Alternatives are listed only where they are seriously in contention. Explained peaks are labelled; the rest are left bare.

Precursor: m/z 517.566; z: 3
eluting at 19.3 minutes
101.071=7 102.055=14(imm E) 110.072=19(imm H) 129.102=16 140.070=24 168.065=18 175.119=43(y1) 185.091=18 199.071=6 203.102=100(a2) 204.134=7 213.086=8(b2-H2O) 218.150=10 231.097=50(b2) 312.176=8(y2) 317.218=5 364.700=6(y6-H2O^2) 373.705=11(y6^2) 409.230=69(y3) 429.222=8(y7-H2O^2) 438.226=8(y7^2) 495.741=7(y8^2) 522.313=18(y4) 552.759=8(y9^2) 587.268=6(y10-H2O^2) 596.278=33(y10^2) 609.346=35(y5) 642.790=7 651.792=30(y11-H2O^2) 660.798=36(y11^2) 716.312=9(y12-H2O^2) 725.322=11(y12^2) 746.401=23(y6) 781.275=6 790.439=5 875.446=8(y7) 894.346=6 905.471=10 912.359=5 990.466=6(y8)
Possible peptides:
  TEESNDEHSLPHR | almost certain
Modified residues: none; Chemical formula: C62H95N21O26; Theoretical neutral mass: 1549.6757 Da; Bonds covered: 12 of 12; Precursor neutral mass: 1549.676 Da

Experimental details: The analysed material came from Marchantia polymorpha. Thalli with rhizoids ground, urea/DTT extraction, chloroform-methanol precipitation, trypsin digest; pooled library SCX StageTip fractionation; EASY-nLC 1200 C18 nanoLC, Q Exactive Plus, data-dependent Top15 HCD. Sample details: run type: fraction series; material: thallus with rhizoids; pooled conditions: Tak-1, Tak-2, Mpfer-1, Mpmri-1; extract: strong cation exchange fractionation; fraction: SCX fraction 8. For digestion, trypsin was used. Measured on Q Exactive Plus (HCD).